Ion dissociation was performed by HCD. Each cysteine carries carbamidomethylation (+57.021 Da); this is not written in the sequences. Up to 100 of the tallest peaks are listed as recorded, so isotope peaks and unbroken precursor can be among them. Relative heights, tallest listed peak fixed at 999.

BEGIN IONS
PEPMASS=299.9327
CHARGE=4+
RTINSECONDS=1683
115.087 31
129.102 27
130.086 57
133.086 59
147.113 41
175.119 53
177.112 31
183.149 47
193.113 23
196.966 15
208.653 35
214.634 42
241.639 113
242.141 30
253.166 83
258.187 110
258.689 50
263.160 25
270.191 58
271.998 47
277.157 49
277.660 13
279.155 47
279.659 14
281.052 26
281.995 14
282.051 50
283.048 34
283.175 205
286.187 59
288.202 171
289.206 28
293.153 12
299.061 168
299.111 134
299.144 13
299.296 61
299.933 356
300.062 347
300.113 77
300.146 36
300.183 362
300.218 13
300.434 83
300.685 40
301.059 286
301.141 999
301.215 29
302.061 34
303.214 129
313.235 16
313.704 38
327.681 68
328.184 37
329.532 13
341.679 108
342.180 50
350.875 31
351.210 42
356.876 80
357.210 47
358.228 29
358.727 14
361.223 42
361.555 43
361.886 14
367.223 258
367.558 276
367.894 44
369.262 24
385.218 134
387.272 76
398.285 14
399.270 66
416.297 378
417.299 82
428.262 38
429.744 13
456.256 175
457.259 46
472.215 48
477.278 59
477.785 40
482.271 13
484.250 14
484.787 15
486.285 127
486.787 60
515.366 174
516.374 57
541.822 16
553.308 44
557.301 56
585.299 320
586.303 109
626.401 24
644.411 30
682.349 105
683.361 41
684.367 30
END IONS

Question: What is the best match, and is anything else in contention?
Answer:
1. PLRDAEVLRK: 99%

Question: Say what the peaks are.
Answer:
y1-H2O 129.102
y1-NH3 130.086
y1 147.113
b3-H2O++ 175.119
a2 183.149
y3++ 208.653
b4++ 241.639
b4++ iso1 242.141
y4++ 258.187
y4++ iso1 258.689
LR internal 270.191
b5++ 277.157
b5++ iso1 277.660
y2-NH3 286.187
precursor++++ 299.933
y2 303.214
y5-H2O++ 313.704
y8+++ 329.532
b6++ 341.679
b6++ iso1 342.180
b9+++ 350.875
y6++ 358.228
y6++ iso1 358.727
y9+++ 367.223
y9+++ iso1 367.558
y9+++ iso2 367.894
VLR internal 369.262
LRD internal 385.218
y3-H2O 398.285
y3-NH3 399.270
y3 416.297
y3 iso1 417.299
LRDA internal 456.256
LRDA internal iso1 457.259
RDAE internal 472.215
b4 482.271
y8-H2O++ 484.787
y4 515.366
y4 iso1 516.374
y9-NH3++ 541.822
b5 553.308
y5-H2O 626.401
y5 644.411
b6 682.349

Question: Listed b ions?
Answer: b4, b5, b6 and b9.